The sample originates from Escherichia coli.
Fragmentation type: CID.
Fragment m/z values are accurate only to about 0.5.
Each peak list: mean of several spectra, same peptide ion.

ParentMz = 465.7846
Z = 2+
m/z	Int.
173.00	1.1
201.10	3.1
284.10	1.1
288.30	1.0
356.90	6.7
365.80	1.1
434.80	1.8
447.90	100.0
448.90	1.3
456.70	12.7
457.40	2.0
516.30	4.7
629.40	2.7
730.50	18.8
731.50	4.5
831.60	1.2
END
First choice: VTTLDIIR, probability 0.99
Modifications: none
Chemical formula: C41H75N11O13
Theoretical neutral mass: 929.5546 Da
Intensity explained: 33%
Residues the ladder does not order: V1-T2, D5-I6, I7-R8
Annotated peaks: 201.10 b2, 288.30 y2, 356.90 y6-H2O++, 456.70 precursor-H2O++, 516.30 y4, 629.40 y5, 730.50 y6, 731.50 y6 M+1